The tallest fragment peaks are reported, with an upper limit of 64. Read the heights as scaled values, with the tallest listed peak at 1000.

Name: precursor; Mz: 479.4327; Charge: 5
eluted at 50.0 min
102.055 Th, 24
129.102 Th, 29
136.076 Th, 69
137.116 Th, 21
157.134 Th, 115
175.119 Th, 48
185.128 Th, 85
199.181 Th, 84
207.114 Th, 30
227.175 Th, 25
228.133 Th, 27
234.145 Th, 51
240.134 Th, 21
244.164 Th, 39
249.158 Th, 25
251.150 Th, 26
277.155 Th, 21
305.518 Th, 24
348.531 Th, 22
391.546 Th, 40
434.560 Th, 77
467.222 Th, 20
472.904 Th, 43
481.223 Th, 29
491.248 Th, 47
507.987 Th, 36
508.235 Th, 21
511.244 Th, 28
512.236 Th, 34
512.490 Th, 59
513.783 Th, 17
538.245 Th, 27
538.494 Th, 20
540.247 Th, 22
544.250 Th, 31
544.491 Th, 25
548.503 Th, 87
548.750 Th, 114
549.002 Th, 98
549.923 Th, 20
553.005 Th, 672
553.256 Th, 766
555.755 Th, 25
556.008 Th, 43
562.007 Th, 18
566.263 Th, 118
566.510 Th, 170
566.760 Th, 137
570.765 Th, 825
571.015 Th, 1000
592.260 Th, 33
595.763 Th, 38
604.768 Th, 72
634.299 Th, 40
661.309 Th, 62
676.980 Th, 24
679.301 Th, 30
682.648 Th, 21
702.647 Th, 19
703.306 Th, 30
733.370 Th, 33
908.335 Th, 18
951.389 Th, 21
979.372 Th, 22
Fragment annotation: 175.119: y1 +R, 244.164: y3++ +RR, 305.518: y7+++, 348.531: y8+++ +E, 391.546: y9+++ +E, 434.560: y10+++ +E, 472.904: y11+++ +D, 511.244: y12+++ +D, 185.128: b2 +IA, 513.783: y8-NH3++, 157.134: a2, 102.055: E immonium, 136.076: Y immonium
What it could be: {"IAYQRNDDDEEEAARERRR picked at isotope +1": 0.50, "IAYQRN[+0.9840]DDDEEEAARERRR": 0.25, "IAYQ[+0.9840]RNDDDEEEAARERRR": 0.20}
Protein match: Caldesmon (CALD1, Q05682) | Taxon: Homo sapiens | Measured neutral mass: 2392.127 Da (M+1 peak)

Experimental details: The sample analysed here came from Homo sapiens. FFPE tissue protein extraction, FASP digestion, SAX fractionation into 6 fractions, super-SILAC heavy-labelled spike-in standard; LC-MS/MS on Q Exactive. Experimental condition: material: prostate tissue, FFPE radical prostatectomy; extract: whole cell protein extract, FASP digest; method: super-SILAC spike-in, SAX fractionation, Q Exactive. Digested with trypsin. The data were collected using HCD fragmentation.